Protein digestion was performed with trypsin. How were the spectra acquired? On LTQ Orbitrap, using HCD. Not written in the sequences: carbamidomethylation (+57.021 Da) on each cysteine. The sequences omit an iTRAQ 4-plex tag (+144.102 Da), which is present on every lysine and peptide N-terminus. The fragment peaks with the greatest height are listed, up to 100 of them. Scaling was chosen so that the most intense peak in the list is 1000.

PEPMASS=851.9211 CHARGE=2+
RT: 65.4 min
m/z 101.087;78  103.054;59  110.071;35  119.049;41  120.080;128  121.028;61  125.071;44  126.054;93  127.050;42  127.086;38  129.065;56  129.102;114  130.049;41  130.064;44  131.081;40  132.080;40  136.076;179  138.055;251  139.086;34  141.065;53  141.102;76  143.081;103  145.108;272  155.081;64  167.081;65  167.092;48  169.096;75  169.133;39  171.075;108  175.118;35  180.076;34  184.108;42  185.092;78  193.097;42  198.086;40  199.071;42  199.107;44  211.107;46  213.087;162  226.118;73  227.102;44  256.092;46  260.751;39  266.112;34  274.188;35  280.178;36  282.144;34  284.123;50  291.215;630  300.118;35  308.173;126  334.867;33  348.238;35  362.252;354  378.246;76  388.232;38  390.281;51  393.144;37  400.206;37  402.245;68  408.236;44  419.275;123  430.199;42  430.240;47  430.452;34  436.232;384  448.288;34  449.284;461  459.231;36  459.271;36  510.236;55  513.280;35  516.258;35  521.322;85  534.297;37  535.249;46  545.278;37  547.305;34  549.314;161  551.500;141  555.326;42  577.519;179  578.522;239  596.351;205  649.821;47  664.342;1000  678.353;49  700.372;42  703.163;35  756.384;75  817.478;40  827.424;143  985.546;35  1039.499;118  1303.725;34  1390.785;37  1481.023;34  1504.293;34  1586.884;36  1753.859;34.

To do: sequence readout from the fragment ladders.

The 2+ precursor ion, m/z 851.9211, has neutral mass 1701.828 Da.

With water plus a proton (19.018) as the starting point, the y ladder from the C-terminus reads:
y1 291.215: +272.197 = K(+144.10)
y2 362.252: +71.037 = A
y3 449.284: +87.032 = S
y4 596.351: +147.067 = F
y5 756.384: +160.033 = C(+57.02)
y6 827.424: +71.040 = A
y8 1039.499: +212.075 = a gap, perhaps D + P
The whole peptide (MH+) lies 663.34 above the last y ion, matching unidentified residues

b fragments, read from the N-terminus, starting with one proton (1.007):
b1 308.173: +307.166 = Y with the terminal +144.10
b2 436.232: +128.059 = Q
b3 549.314: +113.082 = L/I
b4 664.342: +115.028 = D

From these steps alone: YQLD<212.075>ACFSAK. L is written for L/I.

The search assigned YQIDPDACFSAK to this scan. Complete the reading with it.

Gap 212.075 -> PD (212.080)
Peptide mass: 1701.828 Da (calculated).

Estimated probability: 99%
Fragment assignments:
y1	291.215
y2	362.252
y3	449.284
y4	596.351
y5	756.384
y6	827.424
y8	1039.499
b1	308.173
b2	436.232
b3	549.314
b4	664.342
y1-NH3	274.188
a1	280.178
a2	408.236
a3	521.322
int. DP-CO	185.092
int. DP	213.087
int. PDA	284.123
immonium F	120.080
immonium Y	136.076
tag ion	145.108